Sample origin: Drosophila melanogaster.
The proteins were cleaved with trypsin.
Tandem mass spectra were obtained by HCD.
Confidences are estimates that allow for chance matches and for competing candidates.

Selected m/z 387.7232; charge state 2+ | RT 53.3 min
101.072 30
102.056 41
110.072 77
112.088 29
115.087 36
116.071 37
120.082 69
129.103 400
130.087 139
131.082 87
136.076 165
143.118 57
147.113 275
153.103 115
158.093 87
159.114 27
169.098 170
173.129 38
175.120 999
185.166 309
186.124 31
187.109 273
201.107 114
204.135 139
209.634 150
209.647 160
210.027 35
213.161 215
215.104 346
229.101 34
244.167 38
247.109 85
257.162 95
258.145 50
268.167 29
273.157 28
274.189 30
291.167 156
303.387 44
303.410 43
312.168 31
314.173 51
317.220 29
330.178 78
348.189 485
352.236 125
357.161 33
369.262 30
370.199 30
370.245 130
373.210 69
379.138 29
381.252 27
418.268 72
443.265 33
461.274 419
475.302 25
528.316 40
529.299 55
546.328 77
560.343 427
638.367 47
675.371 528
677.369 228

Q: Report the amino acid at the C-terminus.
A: It is lysine (K).

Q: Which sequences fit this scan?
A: VDVIGSGK
Probability correct: 99%

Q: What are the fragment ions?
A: y1-H2O = 129.103 | y1-NH3 = 130.087 | y1 = 147.113 | int VI-CO = 185.166 | y2-H2O = 186.124 | a2 = 187.109 | y2 = 204.135 | int VI = 213.161 | b2 = 215.104 | int IGS = 258.145 | y3-H2O = 273.157 | y3 = 291.167 | b3 = 314.173 | y4-H2O = 330.178 | y4 = 348.189 | y5-H2O = 443.265 | y5 = 461.274 | y6 = 560.343 | y7 = 675.371

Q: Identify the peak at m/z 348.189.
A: m/z 348.189 is identified as y4, representing the last 4 residues (GSGK), charge 1+.